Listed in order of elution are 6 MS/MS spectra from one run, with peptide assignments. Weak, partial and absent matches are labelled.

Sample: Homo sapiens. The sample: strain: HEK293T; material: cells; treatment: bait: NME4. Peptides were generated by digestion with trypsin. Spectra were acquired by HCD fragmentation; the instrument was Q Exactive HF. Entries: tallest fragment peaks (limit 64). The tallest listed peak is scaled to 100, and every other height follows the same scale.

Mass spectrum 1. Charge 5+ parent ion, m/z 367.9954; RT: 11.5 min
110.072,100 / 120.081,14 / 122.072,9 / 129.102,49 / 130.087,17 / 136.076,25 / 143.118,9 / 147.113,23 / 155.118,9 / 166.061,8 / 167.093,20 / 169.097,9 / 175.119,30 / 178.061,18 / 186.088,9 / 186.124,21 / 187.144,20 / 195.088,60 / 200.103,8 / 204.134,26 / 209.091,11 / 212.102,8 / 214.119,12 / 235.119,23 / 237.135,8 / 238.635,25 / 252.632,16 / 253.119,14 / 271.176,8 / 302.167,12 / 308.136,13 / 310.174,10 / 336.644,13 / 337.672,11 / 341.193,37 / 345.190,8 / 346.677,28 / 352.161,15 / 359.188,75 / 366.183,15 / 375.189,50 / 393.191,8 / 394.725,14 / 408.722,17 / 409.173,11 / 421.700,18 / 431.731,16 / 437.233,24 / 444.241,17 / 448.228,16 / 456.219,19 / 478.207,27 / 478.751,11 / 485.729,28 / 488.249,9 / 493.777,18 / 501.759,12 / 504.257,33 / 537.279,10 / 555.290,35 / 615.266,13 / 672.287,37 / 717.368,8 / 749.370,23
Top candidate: [+26.0157]-DKPHVNVGTIGHVDHGK - 85% or another sequence or form - 15%
Theoretical neutral mass: 1834.9438 Da
Precursor error: -1.7 ppm
Explained intensity: 65%
Residues whose order the peaks leave open: D1-H4
Interpreted peaks: 110.072 [immonium H] | 359.188 [b(6)++] | 195.088 [internal GH] | 375.189 [y(7)++] | 129.102 [y(1)-H2O] | 341.193 [y(3)] | 555.290 [y(5)] | 504.257 [b(4)] | 346.677 [y(6)++] | 204.134 [y(2)] | 437.233 [b(8)++] | 147.113 [y(1)] | 235.119 [internal PH] | 749.370 [y(7)] | 186.124 [y(2)-H2O] | 167.093 [internal GH-CO] | 456.219 [y(4)] | 408.722 [b(7)++] | 130.087 [y(1)-NH3] | 448.228 [internal PHVN] | 431.731 [y(8)++] | 252.632 [b(4)++] | 352.161 [internal HVD] | 366.183 [y(7)-H2O++] | 253.119 [b(2)-NH3] | 501.759 [y(10)-H2O++] | 302.167 [b(5)++] | 214.119 [internal VN] | 337.672 [y(6)-H2O++] | 478.751 [b(9)-H2O++] | 537.279 [y(5)-H2O] | 237.135 [internal HV] | 717.368 [b(6)]

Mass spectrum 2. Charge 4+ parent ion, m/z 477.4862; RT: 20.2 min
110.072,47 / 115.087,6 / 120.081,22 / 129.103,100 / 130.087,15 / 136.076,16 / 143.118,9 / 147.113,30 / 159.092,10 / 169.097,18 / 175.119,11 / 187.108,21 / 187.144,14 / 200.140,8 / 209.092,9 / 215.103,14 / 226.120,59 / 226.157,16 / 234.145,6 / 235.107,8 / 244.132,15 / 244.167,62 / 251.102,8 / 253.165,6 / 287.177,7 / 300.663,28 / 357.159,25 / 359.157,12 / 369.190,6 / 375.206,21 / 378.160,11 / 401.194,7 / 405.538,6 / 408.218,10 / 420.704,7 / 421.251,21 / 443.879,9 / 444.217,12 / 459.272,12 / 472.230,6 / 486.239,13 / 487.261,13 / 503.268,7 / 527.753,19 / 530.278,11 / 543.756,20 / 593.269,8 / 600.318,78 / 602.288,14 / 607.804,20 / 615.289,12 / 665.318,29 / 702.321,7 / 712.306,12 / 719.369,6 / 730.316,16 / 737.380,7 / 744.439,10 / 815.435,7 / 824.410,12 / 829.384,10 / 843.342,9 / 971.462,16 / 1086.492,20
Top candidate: IRMEPWDYPAKQEDK as its M+1 isotope - 60% or another sequence or form - 40%
Interpreted peaks: 129.103 [y(1)-H2O] | 147.113 [y(1)] | 136.076 [immonium Y] | 244.132 [y(2)-H2O] | 130.087 [y(1)-NH3] | 530.278 [b(4)] | 159.092 [immonium W] | 408.218 [y(7)++] | 815.435 [y(7)] | 253.165 [b(2)-NH3]

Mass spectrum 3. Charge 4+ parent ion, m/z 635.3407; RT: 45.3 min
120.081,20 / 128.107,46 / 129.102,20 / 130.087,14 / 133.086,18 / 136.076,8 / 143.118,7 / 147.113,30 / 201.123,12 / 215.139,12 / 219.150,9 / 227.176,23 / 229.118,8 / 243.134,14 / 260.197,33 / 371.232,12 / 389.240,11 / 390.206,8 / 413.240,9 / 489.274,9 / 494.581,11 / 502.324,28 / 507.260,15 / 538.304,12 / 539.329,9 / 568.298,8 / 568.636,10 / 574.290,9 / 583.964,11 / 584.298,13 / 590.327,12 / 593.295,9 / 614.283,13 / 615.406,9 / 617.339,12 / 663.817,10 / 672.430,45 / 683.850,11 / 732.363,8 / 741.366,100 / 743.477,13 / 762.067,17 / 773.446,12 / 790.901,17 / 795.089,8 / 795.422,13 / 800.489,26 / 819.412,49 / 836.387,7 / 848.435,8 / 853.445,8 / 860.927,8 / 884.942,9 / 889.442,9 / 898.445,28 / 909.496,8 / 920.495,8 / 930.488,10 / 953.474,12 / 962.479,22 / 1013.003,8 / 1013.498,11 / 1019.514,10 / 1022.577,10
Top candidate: [+42.0106]-IVSRPEELREDDVGTGAGLLEIK - 75% or another sequence or form - 25%
Interpreted peaks: 741.366 [b(12)++] | 819.412 [b(14)++] | 128.107 [a(1)] | 672.430 [y(6)] | 260.197 [y(2)] | 147.113 [y(1)] | 502.324 [y(4)] | 898.445 [b(16)++] | 800.489 [y(8)] | 227.176 [a(2)] | 962.479 [b(18)++] | 129.102 [y(1)-H2O] | 790.901 [b(13)++] | 762.067 [y(21)+++] | 130.087 [y(1)-NH3] | 243.134 [internal EL] | 795.422 [y(22)+++ 13C] | 371.232 [y(3)-H2O] | 617.339 [b(10)-H2O++] | 215.139 [internal EL-CO] | 953.474 [b(18)-H2O++] | 494.581 [b(12)+++] | 389.240 [y(3)] | 683.850 [b(11)++] | 413.240 [internal GLLE] | 615.406 [y(5)] | 889.442 [b(16)-H2O++] | 853.445 [b(7)] | 795.089 [y(22)+++] | 860.927 [b(15)-H2O++] | 732.363 [b(12)-H2O++]

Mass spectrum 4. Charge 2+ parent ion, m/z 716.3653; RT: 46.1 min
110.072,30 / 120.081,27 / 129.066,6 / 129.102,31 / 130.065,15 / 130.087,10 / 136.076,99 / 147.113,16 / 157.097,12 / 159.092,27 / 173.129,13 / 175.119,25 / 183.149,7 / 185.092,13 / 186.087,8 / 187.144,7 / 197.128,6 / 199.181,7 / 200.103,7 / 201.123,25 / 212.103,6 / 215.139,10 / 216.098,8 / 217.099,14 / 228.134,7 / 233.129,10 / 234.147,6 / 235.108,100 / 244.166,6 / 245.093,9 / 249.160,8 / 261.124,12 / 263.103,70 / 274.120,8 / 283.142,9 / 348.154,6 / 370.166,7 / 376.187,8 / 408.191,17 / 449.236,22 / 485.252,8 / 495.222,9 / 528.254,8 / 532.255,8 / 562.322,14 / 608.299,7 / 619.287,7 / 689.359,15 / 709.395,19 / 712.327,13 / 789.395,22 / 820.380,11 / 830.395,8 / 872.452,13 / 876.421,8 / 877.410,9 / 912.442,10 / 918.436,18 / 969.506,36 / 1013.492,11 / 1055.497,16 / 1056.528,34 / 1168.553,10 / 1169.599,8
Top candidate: [+42.0106]-GYISPYFINTSK - 85% or another sequence or form - 15%
Theoretical neutral mass: 1430.7082 Da
Precursor error: +5.5 ppm
Explained intensity: 62%
Residues whose order the peaks leave open: G1-Y2, N9-T10
Interpreted peaks: 235.108 [a(2)] | 136.076 [immonium Y] | 263.103 [b(2)] | 969.506 [y(8)] | 1056.528 [y(9)] | 129.102 [y(1)-H2O] | 120.081 [immonium F] | 201.123 [internal IS] | 449.236 [y(4)] | 709.395 [y(6)] | 408.191 [internal PYF] | 147.113 [y(1)] | 562.322 [y(5)] | 185.092 [internal SP] | 173.129 [internal IS-CO] | 872.452 [y(7)] | 261.124 [internal PY] | 157.097 [internal SP-CO] | 130.087 [y(1)-NH3] | 233.129 [internal PY-CO] | 245.093 [b(2)-H2O] | 495.222 [internal SPYF] | 376.187 [b(3)] | 216.098 [internal NT] | 485.252 [y(8)++] | 228.134 [internal IN] | 348.154 [internal SPY] | 234.147 [y(2)]

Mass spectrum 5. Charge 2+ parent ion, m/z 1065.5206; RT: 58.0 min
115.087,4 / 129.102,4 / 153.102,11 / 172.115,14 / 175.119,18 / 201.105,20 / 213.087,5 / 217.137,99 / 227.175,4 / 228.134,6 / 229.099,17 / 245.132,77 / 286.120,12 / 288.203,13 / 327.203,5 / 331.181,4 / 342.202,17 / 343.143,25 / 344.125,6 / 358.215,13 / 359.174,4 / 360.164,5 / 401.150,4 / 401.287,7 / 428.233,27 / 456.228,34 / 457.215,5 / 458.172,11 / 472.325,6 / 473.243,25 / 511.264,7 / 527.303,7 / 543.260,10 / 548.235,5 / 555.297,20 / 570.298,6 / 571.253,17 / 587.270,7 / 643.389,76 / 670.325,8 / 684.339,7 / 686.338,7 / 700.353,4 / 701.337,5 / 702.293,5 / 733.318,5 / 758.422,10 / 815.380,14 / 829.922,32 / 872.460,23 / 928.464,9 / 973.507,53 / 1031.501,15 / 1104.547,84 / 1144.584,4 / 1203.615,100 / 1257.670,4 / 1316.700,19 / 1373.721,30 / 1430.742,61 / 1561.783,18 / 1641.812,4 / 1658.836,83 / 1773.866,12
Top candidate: no reliable match

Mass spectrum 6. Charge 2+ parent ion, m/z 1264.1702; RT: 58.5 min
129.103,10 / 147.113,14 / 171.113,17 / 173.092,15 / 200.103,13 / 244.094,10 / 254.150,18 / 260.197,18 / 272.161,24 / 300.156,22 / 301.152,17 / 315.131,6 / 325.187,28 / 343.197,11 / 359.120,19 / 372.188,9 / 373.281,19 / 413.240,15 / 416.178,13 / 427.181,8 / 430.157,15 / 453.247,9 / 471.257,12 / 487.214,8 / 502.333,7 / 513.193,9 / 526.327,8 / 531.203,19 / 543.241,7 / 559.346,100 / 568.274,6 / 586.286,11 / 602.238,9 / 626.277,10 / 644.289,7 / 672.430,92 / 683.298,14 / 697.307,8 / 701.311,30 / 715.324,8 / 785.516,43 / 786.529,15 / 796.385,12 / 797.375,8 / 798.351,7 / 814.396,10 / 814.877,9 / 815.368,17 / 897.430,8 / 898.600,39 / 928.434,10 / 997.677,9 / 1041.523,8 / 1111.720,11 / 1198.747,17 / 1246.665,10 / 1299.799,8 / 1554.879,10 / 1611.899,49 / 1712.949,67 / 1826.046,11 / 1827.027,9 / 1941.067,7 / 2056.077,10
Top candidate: no peptide assigned